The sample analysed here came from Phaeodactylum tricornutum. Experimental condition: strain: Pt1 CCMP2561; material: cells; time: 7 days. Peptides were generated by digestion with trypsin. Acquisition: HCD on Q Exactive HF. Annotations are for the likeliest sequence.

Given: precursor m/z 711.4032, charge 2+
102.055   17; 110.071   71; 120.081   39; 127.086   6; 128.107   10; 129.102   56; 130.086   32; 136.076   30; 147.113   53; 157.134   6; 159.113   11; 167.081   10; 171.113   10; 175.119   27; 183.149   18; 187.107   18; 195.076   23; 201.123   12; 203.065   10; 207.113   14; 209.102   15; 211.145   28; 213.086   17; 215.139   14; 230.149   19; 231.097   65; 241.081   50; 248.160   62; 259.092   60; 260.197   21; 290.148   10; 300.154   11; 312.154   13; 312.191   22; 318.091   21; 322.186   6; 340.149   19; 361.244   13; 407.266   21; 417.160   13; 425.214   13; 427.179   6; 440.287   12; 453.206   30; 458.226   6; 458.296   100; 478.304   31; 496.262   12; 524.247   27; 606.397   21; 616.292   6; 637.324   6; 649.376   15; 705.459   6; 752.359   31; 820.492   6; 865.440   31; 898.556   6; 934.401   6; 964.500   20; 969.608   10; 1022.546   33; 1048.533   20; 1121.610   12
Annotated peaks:
  147.113 y(1) +K
  248.160 y(2) +T
  361.244 y(3) +L
  458.296 y(4) +P
  898.556 y(8)
  969.608 y(9) +A
  203.065 b(2) +DS
  453.206 b(4) +LH
  524.247 b(5) +A
  637.324 b(6) +L
  752.359 b(7) +D
  865.440 b(8) +L
  964.500 b(9) +V
  129.102 y(1)-H2O
  130.086 y(1)-NH3
  230.149 y(2)-H2O
  440.287 y(4)-H2O
  425.214 a(4)
  300.154 internal-ALD
  312.191 internal-PLT
  322.186 internal-LHA
  110.071 imm H
Proposed peptide: DSLHALDLVPLTK [0.99]
Formula: C64H108N16O20; Calculated mass: 1420.7926 Da; Error: -0.5 ppm; Intensity explained: 45%; Backbone bonds with an ion: 10 of 12; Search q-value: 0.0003; From protein: Uncharacterized protein (PTTT1_LOCUS4008, A0A8J9RZM0); Protein positions: 49-61; Neutral mass: 1420.792 Da; Order not fixed by the main ion series: D1-S2, L3-H4